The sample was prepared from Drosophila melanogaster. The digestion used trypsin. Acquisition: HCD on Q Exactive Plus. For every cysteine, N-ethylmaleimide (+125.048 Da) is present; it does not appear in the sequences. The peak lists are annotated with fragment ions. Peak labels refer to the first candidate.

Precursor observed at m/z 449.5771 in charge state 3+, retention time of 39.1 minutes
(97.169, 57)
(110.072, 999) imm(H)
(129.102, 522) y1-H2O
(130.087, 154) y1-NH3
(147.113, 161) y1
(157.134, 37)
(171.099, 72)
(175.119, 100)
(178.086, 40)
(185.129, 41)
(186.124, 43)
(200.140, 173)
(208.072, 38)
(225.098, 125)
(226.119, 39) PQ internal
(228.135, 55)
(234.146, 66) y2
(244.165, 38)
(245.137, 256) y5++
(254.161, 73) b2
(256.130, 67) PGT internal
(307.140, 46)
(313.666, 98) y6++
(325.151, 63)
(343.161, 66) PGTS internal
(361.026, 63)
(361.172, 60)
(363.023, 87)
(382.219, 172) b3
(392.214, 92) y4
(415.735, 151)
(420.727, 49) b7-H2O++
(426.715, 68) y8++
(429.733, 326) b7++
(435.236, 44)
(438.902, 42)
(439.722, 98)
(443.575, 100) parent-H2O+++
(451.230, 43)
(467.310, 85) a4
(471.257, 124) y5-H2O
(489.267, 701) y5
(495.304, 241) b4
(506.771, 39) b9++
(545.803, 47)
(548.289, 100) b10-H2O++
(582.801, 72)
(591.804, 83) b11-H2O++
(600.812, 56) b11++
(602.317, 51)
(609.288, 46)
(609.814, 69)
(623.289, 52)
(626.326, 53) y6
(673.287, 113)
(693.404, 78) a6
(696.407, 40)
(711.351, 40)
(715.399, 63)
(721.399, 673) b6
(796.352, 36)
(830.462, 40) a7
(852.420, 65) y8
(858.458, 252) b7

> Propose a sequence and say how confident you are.
#1 RPQLPEHPGTSK | almost certain

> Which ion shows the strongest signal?
m/z 110.072 is due to imm(H), that is, the immonium ion of histidine.